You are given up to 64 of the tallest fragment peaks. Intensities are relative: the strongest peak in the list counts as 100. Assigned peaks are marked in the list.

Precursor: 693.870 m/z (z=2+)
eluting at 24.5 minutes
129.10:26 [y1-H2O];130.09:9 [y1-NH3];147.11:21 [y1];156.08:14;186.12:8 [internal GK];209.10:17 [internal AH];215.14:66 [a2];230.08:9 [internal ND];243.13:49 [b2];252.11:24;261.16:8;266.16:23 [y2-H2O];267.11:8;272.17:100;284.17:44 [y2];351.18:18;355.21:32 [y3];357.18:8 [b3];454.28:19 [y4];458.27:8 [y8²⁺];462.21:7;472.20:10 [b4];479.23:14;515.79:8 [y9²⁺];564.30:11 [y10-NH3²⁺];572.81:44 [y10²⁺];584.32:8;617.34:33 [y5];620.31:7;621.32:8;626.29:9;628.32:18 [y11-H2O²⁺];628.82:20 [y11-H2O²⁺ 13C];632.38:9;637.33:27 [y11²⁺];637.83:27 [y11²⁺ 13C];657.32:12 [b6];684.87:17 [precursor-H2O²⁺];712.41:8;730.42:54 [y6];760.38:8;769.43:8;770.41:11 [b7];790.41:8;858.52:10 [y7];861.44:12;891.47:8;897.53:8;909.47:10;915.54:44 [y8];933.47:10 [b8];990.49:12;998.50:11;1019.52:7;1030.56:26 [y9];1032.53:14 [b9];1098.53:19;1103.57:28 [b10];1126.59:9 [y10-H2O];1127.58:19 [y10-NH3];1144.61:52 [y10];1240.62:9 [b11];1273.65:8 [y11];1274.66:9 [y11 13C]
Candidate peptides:
  IENDGKLYVAHK | 99%
Mods: none | Explained intensity: 71% | Protein's organism: Flavobacterium johnsoniae | Precursor neutral mass: 1385.725 Da | Residues whose order the peaks leave open: none

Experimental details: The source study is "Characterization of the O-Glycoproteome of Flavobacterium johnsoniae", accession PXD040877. The biological material was derived from Flavobacterium johnsoniae UW101. Sample conditions: strain: UW101; extract: SDS-PAGE gel bands, trypsin digest. The peptides result from digestion with trypsin. Instrument = Orbitrap Fusion Lumos.